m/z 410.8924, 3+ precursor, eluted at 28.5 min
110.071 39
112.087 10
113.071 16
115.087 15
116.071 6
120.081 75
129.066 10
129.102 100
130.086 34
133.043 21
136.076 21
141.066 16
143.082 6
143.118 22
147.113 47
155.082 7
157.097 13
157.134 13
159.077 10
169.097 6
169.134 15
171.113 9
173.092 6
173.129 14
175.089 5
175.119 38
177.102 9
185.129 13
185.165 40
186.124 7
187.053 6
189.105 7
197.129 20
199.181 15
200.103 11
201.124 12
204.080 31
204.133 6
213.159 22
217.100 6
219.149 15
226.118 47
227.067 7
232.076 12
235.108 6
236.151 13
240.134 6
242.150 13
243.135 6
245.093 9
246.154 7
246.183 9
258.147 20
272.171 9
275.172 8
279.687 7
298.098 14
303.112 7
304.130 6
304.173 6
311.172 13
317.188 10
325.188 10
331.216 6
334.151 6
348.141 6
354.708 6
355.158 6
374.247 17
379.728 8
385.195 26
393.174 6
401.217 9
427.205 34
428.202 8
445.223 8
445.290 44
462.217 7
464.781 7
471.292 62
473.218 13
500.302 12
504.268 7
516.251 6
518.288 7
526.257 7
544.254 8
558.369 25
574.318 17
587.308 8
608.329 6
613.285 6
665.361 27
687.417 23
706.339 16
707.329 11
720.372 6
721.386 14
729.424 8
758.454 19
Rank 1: C(+57.02)AAGLAELAARK (almost certain)
Modified residues: carbamidomethylation on C1 | Elemental formula: C51H91N17O16S | Theoretical neutral mass: 1229.6550 Da | Precursor error: +0.3 ppm | Intensity explained: 31% | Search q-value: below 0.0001
Labelled peaks:
- y1+, 147.113
- y3+, 374.247
- y4+, 445.290
- y5+, 558.369
- y5++, 279.687
- y6+, 687.417
- y7+, 758.454
- y7++, 379.728
- y9++, 464.781
- y10++, 500.302
- b2+, 232.076
- b3+, 303.112
- b5+, 473.218
- b6+, 544.254
- y1-H2O+, 129.102
- y1-NH3+, 130.086
- a1+, 133.043
- a2+, 204.080
- a5+, 445.223
- internal AAG, 200.103
- internal AGL, 242.150
- Imm-R-NH3, 112.087

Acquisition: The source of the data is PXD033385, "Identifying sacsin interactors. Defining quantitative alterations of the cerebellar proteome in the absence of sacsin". Species listed for the study: Homo sapiens and Mus musculus. The digestion used trypsin. The fragments were produced by HCD.